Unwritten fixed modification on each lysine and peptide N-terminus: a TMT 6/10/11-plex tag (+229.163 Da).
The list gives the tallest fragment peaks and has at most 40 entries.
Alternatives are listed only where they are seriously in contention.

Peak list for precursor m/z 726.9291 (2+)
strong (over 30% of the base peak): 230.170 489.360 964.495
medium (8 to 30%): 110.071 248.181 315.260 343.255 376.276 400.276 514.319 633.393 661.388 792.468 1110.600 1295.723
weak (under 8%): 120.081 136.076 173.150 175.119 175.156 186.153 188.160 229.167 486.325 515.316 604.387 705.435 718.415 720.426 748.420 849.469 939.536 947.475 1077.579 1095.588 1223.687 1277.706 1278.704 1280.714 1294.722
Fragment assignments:
m/z 230.170: whole tag
m/z 489.360: y2
m/z 964.495: b7
m/z 376.276: y1
m/z 315.260: a1
m/z 343.255: b1
m/z 514.319: b3
m/z 1110.600: y8
m/z 633.393: a4
m/z 792.468: y5
m/z 400.276: b2
m/z 661.388: b4
m/z 604.387: y3
m/z 748.420: b5
m/z 486.325: a3
m/z 705.435: y4
m/z 120.081: imm(F)
m/z 1077.579: b8
m/z 939.536: y6
m/z 718.415: precursor-NH3^2
m/z 849.469: b6
m/z 720.426: a5
m/z 947.475: b7-NH3
Suggested sequence: IGNFSTDIK 0.99
Calculated monoisotopic mass: 1451.8390 Da
Share of listed intensity explained: 79%
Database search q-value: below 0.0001
Source protein: Plastin-2 (LCP1, P13796)
Protein's organism: Homo sapiens
Observed mass: 1451.844 Da

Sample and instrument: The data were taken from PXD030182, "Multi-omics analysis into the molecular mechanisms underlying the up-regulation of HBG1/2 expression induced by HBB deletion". Sampled organism(s): Homo sapiens. Experimental condition: strain: HUDEP2; material: cells; mixed conditions: wild type and HBB knockout. Cleaved with trypsin. Measured on LTQ Orbitrap (HCD).